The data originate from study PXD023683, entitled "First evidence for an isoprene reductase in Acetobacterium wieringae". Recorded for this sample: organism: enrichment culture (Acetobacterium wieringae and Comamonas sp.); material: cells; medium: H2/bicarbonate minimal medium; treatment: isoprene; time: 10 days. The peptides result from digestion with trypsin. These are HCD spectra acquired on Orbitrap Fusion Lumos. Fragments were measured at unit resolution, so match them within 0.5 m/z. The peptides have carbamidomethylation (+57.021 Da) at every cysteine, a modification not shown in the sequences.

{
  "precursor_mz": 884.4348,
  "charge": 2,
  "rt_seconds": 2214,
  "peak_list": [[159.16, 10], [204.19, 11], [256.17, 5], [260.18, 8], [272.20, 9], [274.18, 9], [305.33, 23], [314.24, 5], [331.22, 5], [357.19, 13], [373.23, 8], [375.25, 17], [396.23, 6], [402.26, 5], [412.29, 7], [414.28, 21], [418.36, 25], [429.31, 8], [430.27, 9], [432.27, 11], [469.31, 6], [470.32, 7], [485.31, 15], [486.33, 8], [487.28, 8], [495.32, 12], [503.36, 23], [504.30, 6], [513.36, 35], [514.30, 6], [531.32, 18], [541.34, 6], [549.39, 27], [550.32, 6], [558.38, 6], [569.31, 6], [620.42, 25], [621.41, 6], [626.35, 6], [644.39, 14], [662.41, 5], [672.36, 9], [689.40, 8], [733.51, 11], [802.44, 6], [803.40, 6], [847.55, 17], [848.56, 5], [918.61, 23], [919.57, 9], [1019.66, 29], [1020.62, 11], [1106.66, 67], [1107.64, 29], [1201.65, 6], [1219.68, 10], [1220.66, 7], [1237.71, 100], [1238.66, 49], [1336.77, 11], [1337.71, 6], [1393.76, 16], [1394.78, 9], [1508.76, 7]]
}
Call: TGTDGVMSTANLAMLTGK
ID confidence: 99%
Other candidates: -
Formula: C72H126N20O27S2; Share of listed intensity explained: 78%; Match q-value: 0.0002; Neutral mass: 1766.855 Da; Stretches of unproven order: T1-G2, G17-K18
Annotation: 159.16 -> b2, 204.19 -> y2, 260.18 -> b3, 305.33 -> y3, 357.19 -> b4-H2O, 375.25 -> b4, 414.28 -> b5-H2O, 418.36 -> y4, 432.27 -> b5, 503.36 -> a6, 513.36 -> b6-H2O, 531.32 -> b6, 549.39 -> y5, 550.32 -> y5 13C, 620.42 -> y6, 621.41 -> y6 13C, 644.39 -> b7-H2O, 662.41 -> b7, 733.51 -> y7, 847.55 -> y8, 848.56 -> y8 13C, 918.61 -> y9, 919.57 -> y9 13C, 1019.66 -> y10, 1020.62 -> y10 13C, 1106.66 -> y11, 1107.64 -> y11 13C, 1201.65 -> b13-H2O, 1219.68 -> b13, 1237.71 -> y12, 1238.66 -> y12 13C, 1336.77 -> y13, 1337.71 -> y13 13C, 1393.76 -> y14, 1394.78 -> y14 13C, 1508.76 -> y15